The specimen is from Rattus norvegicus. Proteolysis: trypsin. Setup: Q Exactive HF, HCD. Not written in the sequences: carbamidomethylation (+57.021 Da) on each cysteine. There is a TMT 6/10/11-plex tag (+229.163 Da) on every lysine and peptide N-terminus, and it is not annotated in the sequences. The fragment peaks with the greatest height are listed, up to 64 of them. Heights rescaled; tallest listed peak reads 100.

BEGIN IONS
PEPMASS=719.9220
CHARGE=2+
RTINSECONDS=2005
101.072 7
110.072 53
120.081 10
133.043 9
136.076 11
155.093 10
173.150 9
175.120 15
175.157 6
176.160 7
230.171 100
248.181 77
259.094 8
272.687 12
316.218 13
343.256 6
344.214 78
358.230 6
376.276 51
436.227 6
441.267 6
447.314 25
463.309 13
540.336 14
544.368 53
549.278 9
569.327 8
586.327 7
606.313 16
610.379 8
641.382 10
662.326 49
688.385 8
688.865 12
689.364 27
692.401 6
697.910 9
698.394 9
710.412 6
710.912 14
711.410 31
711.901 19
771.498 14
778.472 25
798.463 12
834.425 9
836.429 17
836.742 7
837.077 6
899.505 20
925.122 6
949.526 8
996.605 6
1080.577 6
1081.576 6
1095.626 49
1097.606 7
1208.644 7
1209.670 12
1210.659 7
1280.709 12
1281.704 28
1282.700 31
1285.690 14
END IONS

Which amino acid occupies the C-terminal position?
That is lysine (K).

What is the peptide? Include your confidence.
{"NPVTSTFSK": 0.99}

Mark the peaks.
y1 at 376.276, y2 at 463.309, y3 at 610.379, y5 at 798.463, y6 at 899.505, y8 at 1095.626, b1 at 344.214, b2 at 441.267, b3 at 540.336, b4 at 641.382, b5-H2O at 710.412, a1 at 316.218, p-H2O^2+ at 710.912, F immonium at 120.081, intact tag at 230.171

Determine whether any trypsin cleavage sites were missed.
No missed cleavages.

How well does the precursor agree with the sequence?
Referenced to the computed m/z of 719.9189, the error is +4.3 ppm.

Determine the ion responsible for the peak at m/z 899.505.
Peak m/z 899.505 -> y6: the last 6 residues (TSTFSK), charge 1+.

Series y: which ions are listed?
y1, y2, y3, y5, y6 and y8.